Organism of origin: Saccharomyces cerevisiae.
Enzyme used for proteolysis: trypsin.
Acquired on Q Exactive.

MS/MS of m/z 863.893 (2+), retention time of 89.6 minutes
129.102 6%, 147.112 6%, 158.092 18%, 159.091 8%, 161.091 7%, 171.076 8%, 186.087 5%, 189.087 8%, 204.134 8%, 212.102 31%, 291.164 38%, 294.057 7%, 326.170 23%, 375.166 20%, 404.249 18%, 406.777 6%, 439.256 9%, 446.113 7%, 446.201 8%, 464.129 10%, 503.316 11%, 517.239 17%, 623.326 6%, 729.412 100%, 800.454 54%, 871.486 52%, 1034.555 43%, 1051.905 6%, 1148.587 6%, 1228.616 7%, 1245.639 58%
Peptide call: TSC[Methylthio]GSPNYAAPEVISGK (very strong, 99%)
Elemental formula: C72H115N19O26S2; Calculated monoisotopic mass: 1725.7702 Da; Bond coverage: 12 of 16; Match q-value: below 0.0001
Interpreted peaks:
129.102	y1-18
147.112	y1
161.091	a2
171.076	b2-18
189.087	b2
204.134	y2
212.102	int. PN
291.164	y3
294.057	int. SC[Methylthio]G
326.170	int. PEV
375.166	int. PNY
404.249	y4
439.256	int. PEVI
446.201	int. PNYA
464.129	b5-18
503.316	y5
517.239	int. PNYAA
623.326	y12^2
729.412	y7
800.454	y8
871.486	y9
1034.555	y10
1148.587	y11
1228.616	y12-17
1245.639	y12